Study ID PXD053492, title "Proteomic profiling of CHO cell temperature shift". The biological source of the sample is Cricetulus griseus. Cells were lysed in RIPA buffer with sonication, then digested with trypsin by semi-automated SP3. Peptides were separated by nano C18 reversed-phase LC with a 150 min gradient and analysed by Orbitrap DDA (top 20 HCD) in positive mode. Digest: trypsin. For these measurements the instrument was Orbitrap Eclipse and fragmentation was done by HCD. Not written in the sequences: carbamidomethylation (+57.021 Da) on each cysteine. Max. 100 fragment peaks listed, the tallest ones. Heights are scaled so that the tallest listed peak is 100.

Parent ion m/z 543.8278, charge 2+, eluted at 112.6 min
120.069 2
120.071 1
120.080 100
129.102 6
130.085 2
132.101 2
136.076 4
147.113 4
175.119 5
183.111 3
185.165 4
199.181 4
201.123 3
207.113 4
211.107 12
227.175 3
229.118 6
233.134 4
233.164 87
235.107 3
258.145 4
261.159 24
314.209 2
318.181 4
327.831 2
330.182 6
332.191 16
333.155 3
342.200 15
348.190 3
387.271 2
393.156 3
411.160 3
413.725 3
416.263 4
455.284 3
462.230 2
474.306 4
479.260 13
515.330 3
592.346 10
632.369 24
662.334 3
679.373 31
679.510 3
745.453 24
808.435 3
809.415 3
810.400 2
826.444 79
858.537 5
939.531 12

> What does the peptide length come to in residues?
Residue count: 10.

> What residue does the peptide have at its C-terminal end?
R, that is, arginine.

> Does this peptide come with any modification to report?
Yes, record acetylation on the N-terminus.

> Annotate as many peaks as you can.
y(1) +R	175.119
y(3) +VI	387.271
y(4) +S	474.306
y(6) +SA	632.369
y(7) +L	745.453
y(8) +I	858.537
b(2) +(ac)-SV	229.118
b(3) +I	342.200
b(4) +L	455.284
b(2)-H2O	211.107
a(2)	201.123
a(3)	314.209

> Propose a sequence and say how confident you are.
(ac)-SVILSASVIR [very high, 99%]
Likely also present: FLFSLFGQK, charge 2, m/z 543.80; its peaks: y(1) 147.113, b(2) 261.159, y(3) 332.191, y(4) 479.260, y(5) 592.346, y(6) 679.373, y(7) 826.444, y(8) 939.531